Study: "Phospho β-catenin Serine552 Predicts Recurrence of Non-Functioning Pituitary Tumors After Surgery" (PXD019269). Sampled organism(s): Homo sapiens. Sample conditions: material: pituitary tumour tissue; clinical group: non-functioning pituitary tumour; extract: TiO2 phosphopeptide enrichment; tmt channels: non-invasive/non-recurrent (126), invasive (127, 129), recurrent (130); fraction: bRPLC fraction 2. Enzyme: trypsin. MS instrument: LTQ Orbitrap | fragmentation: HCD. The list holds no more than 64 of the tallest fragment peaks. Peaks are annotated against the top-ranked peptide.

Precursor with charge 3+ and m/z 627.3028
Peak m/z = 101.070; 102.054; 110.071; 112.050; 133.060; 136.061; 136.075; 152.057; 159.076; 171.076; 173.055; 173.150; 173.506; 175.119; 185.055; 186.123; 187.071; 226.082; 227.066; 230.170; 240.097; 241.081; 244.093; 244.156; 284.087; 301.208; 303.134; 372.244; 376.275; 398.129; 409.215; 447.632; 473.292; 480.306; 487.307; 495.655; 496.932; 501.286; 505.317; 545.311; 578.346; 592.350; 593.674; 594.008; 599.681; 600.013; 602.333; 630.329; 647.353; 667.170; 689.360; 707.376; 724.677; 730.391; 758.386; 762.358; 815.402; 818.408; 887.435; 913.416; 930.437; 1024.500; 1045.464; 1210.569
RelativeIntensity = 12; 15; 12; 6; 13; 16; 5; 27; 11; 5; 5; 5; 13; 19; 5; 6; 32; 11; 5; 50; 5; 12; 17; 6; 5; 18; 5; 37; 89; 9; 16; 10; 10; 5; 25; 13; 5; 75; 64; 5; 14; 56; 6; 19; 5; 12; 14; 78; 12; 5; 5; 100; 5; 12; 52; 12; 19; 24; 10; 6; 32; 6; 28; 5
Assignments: 707.376 y4, 376.275 y1, 630.329 b4, 501.286 b3, 505.317 y2, 592.350 y3, 758.386 b5, 230.170 cleaved tag, 372.244 b2, 930.437 b7, 1045.464 b8, 487.307 y2-H2O, 818.408 y5-NH3, 815.402 b6, 301.208 b1, 244.093 internal-DQ, 409.215 y5-H2O++, 102.054 imm. E, 602.333 a4, 730.391 a5, 101.070 imm. Q, 473.292 a3, 244.156 y2-H2O++, 913.416 b7-NH3, 173.055 internal-GD, 689.360 y4-H2O
Assignment: [+229.1629]-AAEEQGDDQDSEK[+229.1629]
Confidence in the match: 99%
Modified residues: a TMT 6/10/11-plex tag on the N-terminus and a TMT 6/10/11-plex tag on K13
Precursor error: +0.9 ppm
Matched intensity: 70%
Bond coverage: 12 of 12
Order not shown by the fragments: none